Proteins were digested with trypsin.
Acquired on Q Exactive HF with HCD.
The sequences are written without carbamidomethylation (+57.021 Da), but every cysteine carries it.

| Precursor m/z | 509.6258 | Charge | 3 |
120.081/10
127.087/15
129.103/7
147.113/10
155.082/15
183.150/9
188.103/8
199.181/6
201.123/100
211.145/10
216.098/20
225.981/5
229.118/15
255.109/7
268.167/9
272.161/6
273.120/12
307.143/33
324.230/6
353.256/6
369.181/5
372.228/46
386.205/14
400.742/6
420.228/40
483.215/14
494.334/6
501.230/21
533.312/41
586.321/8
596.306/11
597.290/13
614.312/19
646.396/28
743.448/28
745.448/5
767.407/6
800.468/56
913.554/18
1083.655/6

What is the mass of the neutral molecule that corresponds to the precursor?
A neutral mass of 1525.856 Da follows from (m/z − 1.00728) × 3.

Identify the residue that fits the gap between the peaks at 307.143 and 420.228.
With a residue mass of 113.084, leucine or isoleucine (L/I) matches the gap of 113.085.

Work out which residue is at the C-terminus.
The residue is lysine (K).

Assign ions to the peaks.
127.087 int(GP-CO)
129.103 y1-H2O
147.113 y1
155.082 int(GP)
183.150 int(PL-CO)
188.103 int(NT-CO)
201.123 a2
211.145 int(PL)
216.098 int(NT)
229.118 b2
255.109 int(NTG-H2O)
268.167 int(IGP)
272.161 int(TGL)
273.120 int(NTG)
307.143 y2
324.230 int(PLI)
372.228 y6²⁺
386.205 int(INTG)
400.742 y7²⁺
420.228 y3
483.215 b5-H2O
501.230 b5
533.312 y4
586.321 a6
596.306 b6-H2O
597.290 b6-NH3
614.312 b6
646.396 y5
743.448 y6
800.468 y7
913.554 y8
1083.655 y10

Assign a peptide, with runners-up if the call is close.
DINTGLIGPLILCK
Reliability: 99%

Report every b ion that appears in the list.
b2, b5 and b6.